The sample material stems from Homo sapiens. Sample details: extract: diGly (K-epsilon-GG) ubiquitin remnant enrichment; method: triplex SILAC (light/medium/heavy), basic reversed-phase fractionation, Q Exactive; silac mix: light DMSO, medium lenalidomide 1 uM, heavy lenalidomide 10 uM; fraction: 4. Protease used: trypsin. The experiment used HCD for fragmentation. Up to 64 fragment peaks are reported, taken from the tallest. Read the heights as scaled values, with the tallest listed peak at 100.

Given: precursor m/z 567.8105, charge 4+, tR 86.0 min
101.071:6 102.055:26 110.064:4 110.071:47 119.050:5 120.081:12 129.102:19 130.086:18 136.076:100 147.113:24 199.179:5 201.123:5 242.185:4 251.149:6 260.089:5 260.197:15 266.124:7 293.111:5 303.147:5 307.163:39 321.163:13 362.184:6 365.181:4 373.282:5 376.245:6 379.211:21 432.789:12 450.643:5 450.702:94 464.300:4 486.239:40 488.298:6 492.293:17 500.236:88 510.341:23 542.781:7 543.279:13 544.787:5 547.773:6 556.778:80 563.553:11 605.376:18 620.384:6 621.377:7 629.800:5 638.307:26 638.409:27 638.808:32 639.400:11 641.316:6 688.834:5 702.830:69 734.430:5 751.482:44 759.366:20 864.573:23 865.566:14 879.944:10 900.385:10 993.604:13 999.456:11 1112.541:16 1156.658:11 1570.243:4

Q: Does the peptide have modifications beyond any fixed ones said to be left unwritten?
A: No modifications to list.

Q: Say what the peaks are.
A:
- 147.11: y1
- 260.20: y2
- 373.28: y3
- 510.34: y4
- 638.41: y5
- 751.48: y6
- 376.25: y6(2+)
- 864.57: y7
- 432.79: y7(2+)
- 993.60: y8
- 1156.66: y9
- 641.32: b5
- 321.16: b5(2+)
- 900.39: b8
- 450.70: b8(2+)
- 999.46: b9
- 500.24: b9(2+)
- 1112.54: b10
- 556.78: b10(2+)
- 638.31: b11(2+)
- 702.83: b12(2+)
- 759.37: b13(2+)
- 879.94: b15(2+)
- 129.10: y1-18
- 130.09: y1-17
- 242.19: y2-18
- 621.38: y5-17
- 488.30: y8-18(2+)
- 303.15: b2-17
- 486.24: b4-18
- 547.77: b10-18(2+)
- 629.80: b11-17(2+)
- 379.21: a3
- 563.55: parent-17(4+)
- 251.15: internal-HI
- 260.09: internal-SGD
- 266.12: internal-QH
- 293.11: internal-YE
- 492.29: internal-LLQH
- 101.07: Imm-Q
- 102.06: Imm-E
- 110.07: Imm-H
- 136.08: Imm-Y
- 638.81: b11(2+) isotope

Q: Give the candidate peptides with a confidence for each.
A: YRSPHSGDVLYELLQHILK
How sure: high, 99%

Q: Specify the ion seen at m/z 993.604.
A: The identity of the m/z 993.604 peak is y8: the last 8 residues (ELLQHILK), charge 1+.

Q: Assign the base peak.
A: The annotation at m/z 136.076 is Imm-Y, which stands for the immonium ion of tyrosine.

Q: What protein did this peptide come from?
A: Transcription factor ETV6 (ETV6, P41212), residues 104 to 122.